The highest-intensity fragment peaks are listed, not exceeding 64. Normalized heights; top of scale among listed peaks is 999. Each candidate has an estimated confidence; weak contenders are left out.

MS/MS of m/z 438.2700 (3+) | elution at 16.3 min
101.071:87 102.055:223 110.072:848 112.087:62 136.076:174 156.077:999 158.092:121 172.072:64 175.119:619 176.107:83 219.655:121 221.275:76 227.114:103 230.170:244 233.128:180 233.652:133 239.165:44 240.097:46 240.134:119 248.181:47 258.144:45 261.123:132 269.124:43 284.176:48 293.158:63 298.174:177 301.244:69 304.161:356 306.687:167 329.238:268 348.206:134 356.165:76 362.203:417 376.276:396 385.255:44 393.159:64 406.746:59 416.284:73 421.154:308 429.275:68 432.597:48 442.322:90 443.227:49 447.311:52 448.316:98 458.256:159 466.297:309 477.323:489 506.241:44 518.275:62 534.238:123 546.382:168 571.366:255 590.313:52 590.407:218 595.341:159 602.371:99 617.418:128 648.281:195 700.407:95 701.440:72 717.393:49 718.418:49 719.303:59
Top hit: (tmt)-VHEQLTK(tmt)
Estimated probability: 99%
Alternative assignments: none
Molecular formula: C53[13C]8H103N13[15N]2O16
Calculated mass: 1311.7916 Da
Mass error: -2.6 ppm
Backbone bonds with an ion: 6 of 6
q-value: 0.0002
Order taken from the database: none
Matched peaks: y(1) (376.276) | y(2) (477.323) | y(2)²⁺ (239.165) | y(3) (590.407) | b(1) (329.238) | b(2) (466.297) | b(2)²⁺ (233.652) | b(3) (595.341) | b(3)²⁺ (298.174) | b(4)²⁺ (362.203) | y(4)-NH3 (701.440) | a(1) (301.244) | parent-NH3³⁺ (432.597) | imm Q (101.071) | imm E (102.055) | imm H (110.072) | cleaved tag (230.170)

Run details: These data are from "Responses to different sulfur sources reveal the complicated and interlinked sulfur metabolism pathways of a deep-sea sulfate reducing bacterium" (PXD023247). The biological material was derived from Oceanidesulfovibrio marinus. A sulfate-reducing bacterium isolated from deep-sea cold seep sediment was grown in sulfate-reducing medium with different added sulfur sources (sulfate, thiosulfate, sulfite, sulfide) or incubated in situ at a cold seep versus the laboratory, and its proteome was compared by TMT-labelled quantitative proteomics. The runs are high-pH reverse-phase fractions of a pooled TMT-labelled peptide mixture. The protein sample was treated with trypsin for digestion. The fragmentation method was HCD, and the measurements were made on Q Exactive Plus.